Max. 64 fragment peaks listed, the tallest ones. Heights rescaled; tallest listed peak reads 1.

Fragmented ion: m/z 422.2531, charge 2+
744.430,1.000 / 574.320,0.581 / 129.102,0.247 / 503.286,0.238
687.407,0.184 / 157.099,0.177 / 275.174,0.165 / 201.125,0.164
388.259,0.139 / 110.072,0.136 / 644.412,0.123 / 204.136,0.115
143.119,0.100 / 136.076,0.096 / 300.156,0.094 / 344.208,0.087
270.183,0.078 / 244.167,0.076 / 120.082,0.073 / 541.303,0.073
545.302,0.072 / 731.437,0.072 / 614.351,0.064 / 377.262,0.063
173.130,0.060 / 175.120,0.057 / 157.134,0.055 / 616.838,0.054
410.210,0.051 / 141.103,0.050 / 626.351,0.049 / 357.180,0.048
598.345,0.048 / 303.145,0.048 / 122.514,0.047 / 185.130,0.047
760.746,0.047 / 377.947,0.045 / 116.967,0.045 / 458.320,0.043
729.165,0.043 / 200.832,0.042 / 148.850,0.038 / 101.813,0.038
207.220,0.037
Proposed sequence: VGLADLAGK (high)
PTMs: none | Mass error: +6.5 ppm | Share of listed intensity explained: 63% | Bonds covered: 7 of 8 | Precursor neutral mass: 842.492 Da
Annotation: 129.102 a2 | 157.099 b2 | 157.134 int(LA-CO) | 185.130 int(LA) | 204.136 y2 | 270.183 b3 | 275.174 y3 | 300.156 int(LAD) | 344.208 y7^2 | 357.180 int(GLAD) | 388.259 y4 | 503.286 y5 | 574.320 y6 | 687.407 y7 | 744.430 y8

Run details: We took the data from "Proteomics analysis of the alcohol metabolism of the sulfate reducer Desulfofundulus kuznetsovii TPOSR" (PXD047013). The sample was sourced from Desulfofundulus sp. TPOSR. Conditions of this sample: strain: TPOSR (DSM 110707); genome: GCF_011393055.1; material: cells; treatment: methanol (20 mM) as electron donor; time: mid-exponential phase. The digestion used trypsin. Tandem mass spectra were obtained on Orbitrap Exploris 480 by means of HCD fragmentation.